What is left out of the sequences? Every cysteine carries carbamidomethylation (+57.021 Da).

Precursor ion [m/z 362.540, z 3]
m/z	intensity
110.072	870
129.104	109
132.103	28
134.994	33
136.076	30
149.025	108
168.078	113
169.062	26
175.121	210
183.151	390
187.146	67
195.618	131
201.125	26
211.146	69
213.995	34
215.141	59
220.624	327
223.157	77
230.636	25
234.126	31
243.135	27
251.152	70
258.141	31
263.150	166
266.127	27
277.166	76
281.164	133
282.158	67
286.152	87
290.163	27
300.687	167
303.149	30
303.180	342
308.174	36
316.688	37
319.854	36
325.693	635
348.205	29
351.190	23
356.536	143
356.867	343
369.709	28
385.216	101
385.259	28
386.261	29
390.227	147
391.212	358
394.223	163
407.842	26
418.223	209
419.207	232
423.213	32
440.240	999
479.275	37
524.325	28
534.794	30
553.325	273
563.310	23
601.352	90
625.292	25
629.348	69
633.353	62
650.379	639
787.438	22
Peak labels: 110.072: imm. H, 168.078: b2-H2O, 169.062: b2-NH3, 175.121: y1, 183.151: internal PI-CO, 211.146: internal PI, 220.624: y3++, 223.157: internal LH-CO, 251.152: internal LH, 258.141: b5-H2O++, 263.150: y6+++, 266.127: internal HQ, 277.166: y4++, 281.164: b3-H2O, 286.152: y2-NH3, 303.180: y2, 308.174: internal GLH, 319.854: y8+++, 325.693: y5++, 348.205: internal LHP, 356.536: p-H2O+++, 356.867: p-NH3+++, 394.223: y6++, 418.223: b4-H2O, 419.207: b4-NH3, 423.213: y3-NH3, 440.240: y3, 479.275: y8++, 553.325: y4, 629.348: b6-NH3, 633.353: y5-NH3, 650.379: y5, 787.438: y6
Assignment: QGLHPIHQR (0.99)
Elemental formula: C47H76N18O12
Protein: Spermatogenesis-associated protein 13 (SPATA13, Q96N96)
Protein's organism: Homo sapiens

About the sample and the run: The sample originates from Homo sapiens. How were the ions fragmented? By HCD.